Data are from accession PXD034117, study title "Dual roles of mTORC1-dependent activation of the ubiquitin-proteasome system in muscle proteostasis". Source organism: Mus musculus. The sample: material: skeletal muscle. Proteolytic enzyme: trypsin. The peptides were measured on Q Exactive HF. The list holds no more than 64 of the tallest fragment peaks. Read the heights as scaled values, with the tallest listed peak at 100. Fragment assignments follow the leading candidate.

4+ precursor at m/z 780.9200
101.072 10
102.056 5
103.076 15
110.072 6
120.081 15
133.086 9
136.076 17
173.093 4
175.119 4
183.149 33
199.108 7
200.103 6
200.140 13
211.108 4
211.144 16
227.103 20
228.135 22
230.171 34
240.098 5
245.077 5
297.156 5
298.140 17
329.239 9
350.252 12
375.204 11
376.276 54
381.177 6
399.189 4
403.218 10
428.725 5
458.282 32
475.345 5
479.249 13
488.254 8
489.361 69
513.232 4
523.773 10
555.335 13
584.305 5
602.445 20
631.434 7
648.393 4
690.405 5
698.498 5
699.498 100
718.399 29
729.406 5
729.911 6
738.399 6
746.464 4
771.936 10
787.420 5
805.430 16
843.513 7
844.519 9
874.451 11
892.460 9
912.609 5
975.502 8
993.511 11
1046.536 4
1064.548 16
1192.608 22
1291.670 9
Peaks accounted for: [(376.276, "y(1) +K(+229.16)"), (489.361, "y(2) +L"), (602.445, "y(3) +I"), (699.498, "y(4) +P"), (350.252, "y(4)^2"), (912.609, "y(7) +GGV"), (329.239, "b(1) +(+229.16)-V"), (458.282, "b(2) +E"), (555.335, "b(3) +P"), (718.399, "b(4) +Y"), (805.430, "b(5) +S"), (892.460, "b(6) +S"), (993.511, "b(7) +T"), (1064.548, "b(8) +A"), (1192.608, "b(9) +Q"), (1291.670, "b(10) +V"), (787.420, "b(5)-18"), (874.451, "b(6)-18"), (975.502, "b(7)-18"), (1046.536, "b(8)-18"), (690.405, "a(4)"), (173.093, "int(TA)"), (183.149, "int(PI-28)"), (199.108, "int(EP-28)"), (200.103, "int(AQ)"), (200.140, "int(QV-28)"), (211.144, "int(PI)"), (227.103, "int(EP)"), (228.135, "int(QV)"), (245.077, "int(DE)"), (298.140, "int(PEA)"), (375.204, "int(VQF)"), (399.189, "int(PEAT)"), (513.232, "int(PEATGG)"), (101.072, "imm. Q"), (102.056, "imm. E"), (120.081, "imm. F"), (136.076, "imm. Y"), (230.171, "cleaved tag")]
Possible sequences:
#1 (+229.16)-VEPYSSTAQVQFDEPEATGGVPILK(+229.16) (confidence 99%)
Modified residues: a TMT 6/10/11-plex tag on the N-terminus and a TMT 6/10/11-plex tag on K25; Chemical formula: C135[13C]8H224N30[15N]2O45; Calculated monoisotopic mass: 3119.6432 Da; Bonds covered: 15 of 24; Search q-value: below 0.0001; Measured neutral mass: 3119.651 Da; Stretches of unproven order: Q11-T18, G19-V21